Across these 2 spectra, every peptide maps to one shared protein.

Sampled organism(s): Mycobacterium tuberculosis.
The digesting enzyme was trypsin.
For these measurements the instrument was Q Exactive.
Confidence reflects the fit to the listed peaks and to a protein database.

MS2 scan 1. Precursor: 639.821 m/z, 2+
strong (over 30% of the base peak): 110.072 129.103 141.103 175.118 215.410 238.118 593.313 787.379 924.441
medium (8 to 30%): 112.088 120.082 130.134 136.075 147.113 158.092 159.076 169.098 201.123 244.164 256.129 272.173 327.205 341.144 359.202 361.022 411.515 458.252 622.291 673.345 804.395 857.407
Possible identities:
  APSVHNSQPWR: confident, 99%
Fragment matches:
| m/z | ion |
|---|---|
| 175.118 | y1 |
| 458.252 | y3 |
| 673.345 | y5 |
| 787.379 | y6 |
| 924.441 | y7 |
| 169.098 | b2 |
| 256.129 | b3 |
| 158.092 | y1-17 |
| 238.118 | b3-18 |
| 141.103 | a2 |
| 622.291 | internal PSVHNS |
| 110.072 | H immonium |
| 112.088 | R-17 immonium |

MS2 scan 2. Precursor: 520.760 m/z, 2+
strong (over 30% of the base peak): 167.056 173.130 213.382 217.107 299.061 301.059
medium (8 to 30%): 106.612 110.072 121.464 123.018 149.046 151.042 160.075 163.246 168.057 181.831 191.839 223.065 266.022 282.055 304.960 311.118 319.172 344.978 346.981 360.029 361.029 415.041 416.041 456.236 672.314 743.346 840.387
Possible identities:
  TVPATDHSGR: confident, 99%
Fragment matches:
| m/z | ion |
|---|---|
| 319.172 | y3 |
| 456.236 | y4 |
| 672.314 | y6 |
| 743.346 | y7 |
| 840.387 | y8 |
| 173.130 | a2 |
| 110.072 | H immonium |

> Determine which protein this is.
Uncharacterized protein Rv3127 (Rv3127, P9WL07).

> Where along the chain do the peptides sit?
APSVHNSQPWR (12-22), TVPATDHSGR (43-52).

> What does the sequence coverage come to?
6% (21 of 344 residues).